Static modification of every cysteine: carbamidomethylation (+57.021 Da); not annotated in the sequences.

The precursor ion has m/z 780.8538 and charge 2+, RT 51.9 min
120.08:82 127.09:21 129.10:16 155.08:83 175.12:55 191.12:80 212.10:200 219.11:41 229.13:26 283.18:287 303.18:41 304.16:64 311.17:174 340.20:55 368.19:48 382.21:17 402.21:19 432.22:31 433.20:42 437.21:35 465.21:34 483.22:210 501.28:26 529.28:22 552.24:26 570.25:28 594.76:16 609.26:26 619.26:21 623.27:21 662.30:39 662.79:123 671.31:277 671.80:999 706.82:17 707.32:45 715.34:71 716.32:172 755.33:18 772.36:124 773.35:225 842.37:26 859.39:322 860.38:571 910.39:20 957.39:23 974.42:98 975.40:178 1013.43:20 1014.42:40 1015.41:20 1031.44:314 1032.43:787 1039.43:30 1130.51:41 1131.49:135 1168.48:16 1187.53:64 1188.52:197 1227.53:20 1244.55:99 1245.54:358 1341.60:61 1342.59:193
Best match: FAPGGVGDSGPGEEQ(deam)R (95%)
Cleavages seen: 14 of 15
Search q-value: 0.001
Protein match: Sestrin-2 (SESN2, P58004)
Location: 18-33
Ion assignments: 175.12 y1, 304.16 y2, 433.20 y3, 619.26 y5, 716.32 y6, 773.35 y7, 860.38 y8, 975.40 y9, 1032.43 y10, 1131.49 y11, 1188.52 y12, 594.76 y12^2, 1245.54 y13, 623.27 y13^2, 1342.59 y14, 671.80 y14^2, 707.32 y15^2, 219.11 b2, 529.28 b6, 755.33 y7-H2O, 842.37 y8-H2O, 957.39 y9-H2O, 1014.42 y10-H2O, 1227.53 y13-H2O, 662.79 y14-H2O^2, 191.12 a2, 501.28 a6, 127.09 int PG-CO, 155.08 int PG, 212.10 int PGG, 311.17 int PGGV, 368.19 int PGGVG, 483.22 int PGGVGD, 120.08 immonium F

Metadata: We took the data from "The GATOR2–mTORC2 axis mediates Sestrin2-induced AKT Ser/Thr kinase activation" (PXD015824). The sample comes from Homo sapiens. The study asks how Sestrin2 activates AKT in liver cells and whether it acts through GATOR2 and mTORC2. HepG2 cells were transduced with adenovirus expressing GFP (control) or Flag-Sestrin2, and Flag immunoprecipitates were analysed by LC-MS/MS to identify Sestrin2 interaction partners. The sample: strain: HepG2; material: cell lysate; extract: anti-Flag pull-down; time: 24 h after adenovirus. Proteolysis was carried out with trypsin. The measurements used Orbitrap Fusion as the mass spectrometer and HCD for fragmentation.